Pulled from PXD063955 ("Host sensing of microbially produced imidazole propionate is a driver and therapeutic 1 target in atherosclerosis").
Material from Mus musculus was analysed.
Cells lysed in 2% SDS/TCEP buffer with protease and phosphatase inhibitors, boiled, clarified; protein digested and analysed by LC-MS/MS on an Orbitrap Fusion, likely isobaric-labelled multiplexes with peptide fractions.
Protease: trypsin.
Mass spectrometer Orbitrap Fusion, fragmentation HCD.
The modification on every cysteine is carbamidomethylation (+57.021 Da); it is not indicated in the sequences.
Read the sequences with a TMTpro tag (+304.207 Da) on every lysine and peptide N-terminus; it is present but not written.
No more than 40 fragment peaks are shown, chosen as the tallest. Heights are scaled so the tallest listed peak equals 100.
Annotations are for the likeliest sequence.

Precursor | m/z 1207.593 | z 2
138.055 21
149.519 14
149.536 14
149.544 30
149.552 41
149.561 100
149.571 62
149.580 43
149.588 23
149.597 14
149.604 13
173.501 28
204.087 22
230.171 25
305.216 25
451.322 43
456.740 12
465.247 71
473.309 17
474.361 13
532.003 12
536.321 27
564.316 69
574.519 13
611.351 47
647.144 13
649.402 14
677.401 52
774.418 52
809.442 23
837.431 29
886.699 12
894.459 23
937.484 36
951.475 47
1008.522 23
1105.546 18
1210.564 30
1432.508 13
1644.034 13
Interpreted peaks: 451.322 (y1+), 611.351 (y2+), 774.418 (y3+), 937.484 (y4+), 1008.522 (y5+), 465.247 (b1+), 564.316 (b2+), 677.401 (b3+), 837.431 (b4+), 894.459 (b5+), 951.475 (b6+), 1105.546 (b8+), 536.321 (a2+), 649.402 (a3+), 809.442 (a4+), 305.216 (tag ion)
Sequence: CVICGGPGVSDAYYCK
Certainty: 99%
Other candidates: none
Theoretical neutral mass: 2413.1726 Da
Matched intensity: 50%
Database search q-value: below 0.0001
From protein: PHD finger-like domain-containing protein 5A (Phf5a, P83870)
Position in protein: 58-73
Organism: Mus musculus
Residues whose order the peaks leave open: P7-G8, V9-D11